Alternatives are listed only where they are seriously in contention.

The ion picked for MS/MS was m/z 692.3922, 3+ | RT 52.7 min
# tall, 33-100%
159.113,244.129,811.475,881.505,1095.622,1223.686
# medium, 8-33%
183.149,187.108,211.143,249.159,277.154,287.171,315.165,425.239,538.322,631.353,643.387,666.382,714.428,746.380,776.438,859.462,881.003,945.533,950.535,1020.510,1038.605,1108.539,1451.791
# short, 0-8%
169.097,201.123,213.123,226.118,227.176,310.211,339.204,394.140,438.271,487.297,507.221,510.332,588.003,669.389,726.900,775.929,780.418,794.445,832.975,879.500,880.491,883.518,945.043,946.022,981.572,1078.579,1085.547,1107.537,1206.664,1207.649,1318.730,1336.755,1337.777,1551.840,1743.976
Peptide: SVGAPLVDIQGGVAPAGVSRPK (confident)
Chemical formula: C91H155N27O28 | Monoisotopic mass: 2074.1535 Da | Matched intensity: 58% | Bond coverage: 14 of 21 | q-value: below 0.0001 | From protein: Alpha-1,4 glucan phosphorylase (SMACR_09126, A0A8S8ZGG3) | Protein's organism: Sordaria macrospora | Observed mass: 2074.155 Da | Termini: one end was not made by the enzyme | Residues whose order the peaks leave open: S1-V2, P5-L6, V13-A14, G17-V18, S19-K22
Peak assignments: 159.113 (a2) | 169.097 (b2-H2O) | 183.149 (int PL-CO) | 187.108 (b2) | 211.143 (int PL) | 226.118 (b3-H2O) | 244.129 (b3) | 287.171 (a4) | 310.211 (int PLV) | 315.165 (b4) | 339.204 (int GAPL) | 425.239 (int PLVD) | 487.297 (y4) | 538.322 (int PLVDI) | 643.387 (y6) | 666.382 (int PLVDIQ) | 714.428 (y7) | 775.929 (y16^2+) | 794.445 (y8-NH3) | 811.475 (y8) | 881.003 (y18^2+) | 945.043 (y20^2+) | 981.572 (y10) | 1038.605 (y11) | 1095.622 (y12) | 1206.664 (y13-NH3) | 1223.686 (y13) | 1336.755 (y14) | 1451.791 (y15) | 1743.976 (y18-NH3)

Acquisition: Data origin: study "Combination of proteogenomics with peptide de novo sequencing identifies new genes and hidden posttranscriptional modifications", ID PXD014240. Taxonomy: Sordaria macrospora. Conditions of this sample: strain: R19027 (wild type); genotype: wild type; genome: PRJNA391581; material: mycelium; time: 7 days; medium: BMM liquid medium; method: trypsin digestion, pH 8. Digestion protease: trypsin.